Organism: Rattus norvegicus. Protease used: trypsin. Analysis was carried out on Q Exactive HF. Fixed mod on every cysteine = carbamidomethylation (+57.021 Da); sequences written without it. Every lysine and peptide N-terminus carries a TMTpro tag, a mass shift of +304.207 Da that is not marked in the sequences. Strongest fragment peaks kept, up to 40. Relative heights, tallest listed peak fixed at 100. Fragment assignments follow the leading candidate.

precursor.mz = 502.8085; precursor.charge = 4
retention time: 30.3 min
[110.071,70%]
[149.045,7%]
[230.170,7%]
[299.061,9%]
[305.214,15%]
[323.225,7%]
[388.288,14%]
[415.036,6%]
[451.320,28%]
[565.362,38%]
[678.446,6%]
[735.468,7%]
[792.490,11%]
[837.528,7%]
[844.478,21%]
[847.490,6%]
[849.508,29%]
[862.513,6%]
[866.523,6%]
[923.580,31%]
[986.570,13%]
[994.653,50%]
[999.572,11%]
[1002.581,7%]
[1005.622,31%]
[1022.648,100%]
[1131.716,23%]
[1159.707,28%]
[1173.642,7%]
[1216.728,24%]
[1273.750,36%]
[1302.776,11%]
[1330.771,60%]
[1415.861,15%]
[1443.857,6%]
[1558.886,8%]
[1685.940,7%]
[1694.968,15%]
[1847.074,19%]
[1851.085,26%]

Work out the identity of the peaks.
* 110.071 = imm H
* 305.214 = tag ion
* 451.320 = y1
* 565.362 = y2
* 678.446 = y3
* 735.468 = y4
* 792.490 = y5
* 849.508 = y6
* 923.580 = b3
* 986.570 = y7
* 994.653 = a4
* 1005.622 = b4-NH3
* 1022.648 = b4
* 1131.716 = a5
* 1159.707 = b5
* 1216.728 = b6
* 1273.750 = b7
* 1302.776 = a8
* 1330.771 = b8
* 1415.861 = a9
* 1443.857 = b9

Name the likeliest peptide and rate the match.
KEGVHGGGLNK
Conf.: near certain
Next best: none

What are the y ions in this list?
y1, y2, y3, y4, y5, y6 and y7.